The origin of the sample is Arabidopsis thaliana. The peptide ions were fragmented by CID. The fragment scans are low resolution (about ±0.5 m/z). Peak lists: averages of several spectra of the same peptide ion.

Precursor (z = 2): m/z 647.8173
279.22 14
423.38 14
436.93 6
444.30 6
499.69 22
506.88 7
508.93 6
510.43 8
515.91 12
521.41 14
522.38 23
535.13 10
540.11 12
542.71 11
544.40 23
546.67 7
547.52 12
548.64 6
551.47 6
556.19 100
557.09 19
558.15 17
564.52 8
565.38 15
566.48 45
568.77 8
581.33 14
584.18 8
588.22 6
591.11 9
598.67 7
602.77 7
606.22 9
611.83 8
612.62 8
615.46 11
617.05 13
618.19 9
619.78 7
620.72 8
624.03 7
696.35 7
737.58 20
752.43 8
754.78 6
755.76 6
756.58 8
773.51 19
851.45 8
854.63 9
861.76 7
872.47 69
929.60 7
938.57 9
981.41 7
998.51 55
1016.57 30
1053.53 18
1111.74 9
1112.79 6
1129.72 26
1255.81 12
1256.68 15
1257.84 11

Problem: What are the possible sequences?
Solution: AAVDSNSQVGSIF, probability 99%

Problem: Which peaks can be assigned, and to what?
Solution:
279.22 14 y2
423.38 14 y4
436.93 6 ?
444.30 6 b5
499.69 22 ?
506.88 7 ?
508.93 6 ?
510.43 8 ?
515.91 12 ?
521.41 14 ?
522.38 23 y5
535.13 10 ?
540.11 12 ?
542.71 11 ?
544.40 23 ?
546.67 7 ?
547.52 12 ?
548.64 6 ?
551.47 6 ?
556.19 100 ?
557.09 19 ?
558.15 17 ?
564.52 8 ?
565.38 15 ?
566.48 45 ?
568.77 8 ?
581.33 14 ?
584.18 8 ?
588.22 6 ?
591.11 9 ?
598.67 7 ?
602.77 7 ?
606.22 9 ?
611.83 8 ?
612.62 8 ?
615.46 11 ?
617.05 13 ?
618.19 9 ?
619.78 7 ?
620.72 8 ?
624.03 7 ?
696.35 7 ?
737.58 20 y7
752.43 8 ?
754.78 6 ?
755.76 6 ?
756.58 8 ?
773.51 19 b8
851.45 8 y8
854.63 9 b9-H2O
861.76 7 ?
872.47 69 b9
929.60 7 b10
938.57 9 y9
981.41 7 ?
998.51 55 b11-H2O
1016.57 30 b11
1053.53 18 y10
1111.74 9 b12-H2O
1112.79 6 b12-H2O M+1
1129.72 26 b12
1255.81 12 ?
1256.68 15 ?
1257.84 11 ?

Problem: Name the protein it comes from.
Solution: V-type proton ATPase subunit a2 (VHA-a2, Q9SJT7), residues 364 to 376; it is shared, with other genes numbering 1.

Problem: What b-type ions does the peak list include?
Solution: b5, b8, b9, b10, b11 and b12.

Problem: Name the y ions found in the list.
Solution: y2, y4, y5, y7, y8, y9 and y10.